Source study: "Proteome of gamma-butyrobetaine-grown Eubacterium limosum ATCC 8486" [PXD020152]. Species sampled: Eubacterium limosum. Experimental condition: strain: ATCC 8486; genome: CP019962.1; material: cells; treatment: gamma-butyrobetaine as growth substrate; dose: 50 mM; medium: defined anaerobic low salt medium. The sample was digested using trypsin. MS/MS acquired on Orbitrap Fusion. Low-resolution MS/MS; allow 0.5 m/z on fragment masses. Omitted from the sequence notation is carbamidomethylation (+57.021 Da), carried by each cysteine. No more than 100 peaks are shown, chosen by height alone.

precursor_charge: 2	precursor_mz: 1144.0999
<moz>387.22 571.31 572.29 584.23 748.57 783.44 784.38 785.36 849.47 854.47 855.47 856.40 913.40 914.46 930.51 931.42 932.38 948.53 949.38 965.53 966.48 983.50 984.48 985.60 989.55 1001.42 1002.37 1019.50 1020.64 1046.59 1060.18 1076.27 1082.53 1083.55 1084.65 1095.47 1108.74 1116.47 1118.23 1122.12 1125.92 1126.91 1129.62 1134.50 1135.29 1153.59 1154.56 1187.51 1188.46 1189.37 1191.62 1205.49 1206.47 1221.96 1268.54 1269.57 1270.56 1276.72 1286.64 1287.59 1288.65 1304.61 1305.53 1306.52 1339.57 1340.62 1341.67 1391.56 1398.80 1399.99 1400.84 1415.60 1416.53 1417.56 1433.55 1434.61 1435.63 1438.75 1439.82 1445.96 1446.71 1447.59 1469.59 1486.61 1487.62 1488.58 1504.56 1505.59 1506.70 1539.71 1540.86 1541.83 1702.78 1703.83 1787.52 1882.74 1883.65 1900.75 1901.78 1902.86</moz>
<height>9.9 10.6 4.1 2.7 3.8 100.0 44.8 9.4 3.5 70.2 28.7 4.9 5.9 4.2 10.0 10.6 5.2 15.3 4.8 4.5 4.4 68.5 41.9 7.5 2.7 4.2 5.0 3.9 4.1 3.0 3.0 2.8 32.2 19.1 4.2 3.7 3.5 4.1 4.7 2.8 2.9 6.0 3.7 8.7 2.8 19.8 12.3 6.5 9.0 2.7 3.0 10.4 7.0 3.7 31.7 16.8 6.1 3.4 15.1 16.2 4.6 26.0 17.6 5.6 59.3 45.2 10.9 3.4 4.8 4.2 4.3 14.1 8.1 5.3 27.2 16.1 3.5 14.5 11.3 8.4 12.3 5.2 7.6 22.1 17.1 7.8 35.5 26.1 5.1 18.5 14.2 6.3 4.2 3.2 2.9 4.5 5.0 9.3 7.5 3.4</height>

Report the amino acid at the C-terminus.
The residue is arginine (R).

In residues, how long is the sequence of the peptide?
21 residues.

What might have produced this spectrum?
1. LLDENYTVADAVEAPDAILVR 0.99

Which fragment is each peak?
387.22 y3, 571.31 y5, 572.29 y5 iso1, 783.44 y7, 784.38 y7 iso1, 849.47 b7, 854.47 y8, 855.47 y8 iso1, 930.51 b8-H2O, 931.42 b8-NH3, 932.38 b8-NH3 iso1, 948.53 b8, 949.38 b8 iso1, 965.53 y9-H2O, 983.50 y9, 984.48 y9 iso1, 1001.42 b9-H2O, 1002.37 b9-NH3, 1019.50 b9, 1082.53 y10, 1083.55 y10 iso1, 1116.47 b10-H2O, 1134.50 b10, 1153.59 y11, 1154.56 y11 iso1, 1187.51 b11-H2O, 1188.46 b11-NH3, 1189.37 b11-NH3 iso1, 1205.49 b11, 1206.47 b11 iso1, 1268.54 y12, 1269.57 y12 iso1, 1286.64 b12-H2O, 1287.59 b12-NH3, 1288.65 b12-NH3 iso1, 1304.61 b12, 1305.53 b12 iso1, 1339.57 y13, 1340.62 y13 iso1, 1415.60 b13-H2O, 1433.55 b13, 1434.61 b13 iso1, 1438.75 y14, 1439.82 y14 iso1, 1486.61 b14-H2O, 1504.56 b14, 1505.59 b14 iso1, 1539.71 y15, 1540.86 y15 iso1, 1702.78 y16, 1703.83 y16 iso1, 1882.74 b18-H2O, 1883.65 b18-H2O iso1, 1900.75 b18, 1901.78 b18 iso1

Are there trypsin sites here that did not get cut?
No site was missed.